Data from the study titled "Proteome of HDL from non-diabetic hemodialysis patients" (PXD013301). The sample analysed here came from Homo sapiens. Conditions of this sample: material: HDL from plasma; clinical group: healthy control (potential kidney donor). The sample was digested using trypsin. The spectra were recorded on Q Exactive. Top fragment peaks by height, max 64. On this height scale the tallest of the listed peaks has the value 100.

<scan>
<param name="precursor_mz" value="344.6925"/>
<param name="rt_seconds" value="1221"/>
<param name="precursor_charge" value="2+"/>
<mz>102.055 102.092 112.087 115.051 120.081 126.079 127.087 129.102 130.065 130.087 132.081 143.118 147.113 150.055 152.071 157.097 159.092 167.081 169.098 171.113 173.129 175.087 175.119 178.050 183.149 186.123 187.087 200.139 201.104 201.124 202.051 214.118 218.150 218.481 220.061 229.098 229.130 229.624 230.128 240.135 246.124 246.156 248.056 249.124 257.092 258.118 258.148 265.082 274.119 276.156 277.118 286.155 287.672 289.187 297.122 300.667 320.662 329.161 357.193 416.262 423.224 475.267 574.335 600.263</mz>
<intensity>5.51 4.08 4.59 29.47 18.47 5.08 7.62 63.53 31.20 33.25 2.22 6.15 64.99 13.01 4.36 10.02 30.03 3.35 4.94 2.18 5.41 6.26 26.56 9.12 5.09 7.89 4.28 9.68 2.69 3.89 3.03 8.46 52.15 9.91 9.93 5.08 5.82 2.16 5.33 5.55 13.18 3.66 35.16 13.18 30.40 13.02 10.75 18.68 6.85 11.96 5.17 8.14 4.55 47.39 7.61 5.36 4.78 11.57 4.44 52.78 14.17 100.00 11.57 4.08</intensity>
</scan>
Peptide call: GGVWAAK
P(correct): 0.98
Modified residues: none | Molecular formula: C32H49N9O8 | Calculated mass: 687.3704 Da | Precursor mass error: +0.1 ppm | From protein: Serum amyloid A-4 protein (SAA4, P35542) | Position in protein: 68-74 | Taxon: Homo sapiens | Precursor neutral mass: 687.370 Da | Specificity: one end was not made by the enzyme | Order taken from the database: none
Assigned peaks: y4 = 475.27 | y1 = 147.11 | y1-H2O = 129.10 | y2 = 218.15 | y3 = 289.19 | y1-NH3 = 130.09 | imm W = 159.09 | b2 = 115.05 | y5 = 574.34 | int. WAA = 329.16 | int. GV = 157.10 | y2-H2O = 200.14 | b3 = 214.12 | int. VW = 286.16 | a3 = 186.12 | y5²⁺ = 287.67 | int. VWA = 357.19 | y2-NH3 = 201.12 | y4-NH3²⁺ = 229.62